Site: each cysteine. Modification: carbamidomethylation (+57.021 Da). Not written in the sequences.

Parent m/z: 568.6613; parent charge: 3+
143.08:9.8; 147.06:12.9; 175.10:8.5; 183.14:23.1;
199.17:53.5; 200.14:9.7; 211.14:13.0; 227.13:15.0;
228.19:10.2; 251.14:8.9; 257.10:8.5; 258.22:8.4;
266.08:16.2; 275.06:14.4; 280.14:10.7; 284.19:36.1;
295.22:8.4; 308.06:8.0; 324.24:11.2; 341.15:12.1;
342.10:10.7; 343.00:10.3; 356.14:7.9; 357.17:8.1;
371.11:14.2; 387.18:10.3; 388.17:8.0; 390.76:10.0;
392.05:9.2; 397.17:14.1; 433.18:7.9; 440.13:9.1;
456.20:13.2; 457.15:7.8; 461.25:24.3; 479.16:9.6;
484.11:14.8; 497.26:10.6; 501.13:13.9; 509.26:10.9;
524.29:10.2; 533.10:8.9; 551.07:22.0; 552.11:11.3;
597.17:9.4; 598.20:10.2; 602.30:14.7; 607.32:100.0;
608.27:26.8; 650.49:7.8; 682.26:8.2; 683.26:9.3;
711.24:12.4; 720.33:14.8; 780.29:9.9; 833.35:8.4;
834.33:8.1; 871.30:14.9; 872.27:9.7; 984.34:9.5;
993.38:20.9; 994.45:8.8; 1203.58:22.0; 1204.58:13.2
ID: IINCPICLIPLIHK - 0.99
Precursor error: -0.3 ppm; Cleavages seen: 11 of 13; Stretches of unproven order: P10-L11
Marked peaks:
| m/z | ion |
|---|---|
| 147.06 | y1+ |
| 284.19 | y2+ |
| 397.17 | y3+ |
| 607.32 | y5+ |
| 720.33 | y6+ |
| 833.35 | y7+ |
| 993.38 | y8+ |
| 497.26 | y8++ |
| 1203.58 | y10+ |
| 602.30 | y10++ |
| 682.26 | y11++ |
| 227.13 | b2+ |
| 341.15 | b3+ |
| 501.13 | b4+ |
| 598.20 | b5+ |
| 711.24 | b6+ |
| 356.14 | b6++ |
| 871.30 | b7+ |
| 984.34 | b8+ |
| 266.08 | y2-H2O+ |
| 683.26 | a6+ |
| 199.17 | a2+ or y3++ |
| 608.27 | y5+ 13C |
| 872.27 | b7+ 13C |
| 994.45 | y8+ 13C |
| 1204.58 | y10+ 13C |

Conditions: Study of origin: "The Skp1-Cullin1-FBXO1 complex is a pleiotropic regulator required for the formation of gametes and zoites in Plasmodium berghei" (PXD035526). Source species: Plasmodium berghei anka. Experimental condition: strain: ANKA; extract: anti-HA co-immunoprecipitation. Fragment m/z values are accurate only to about 0.5.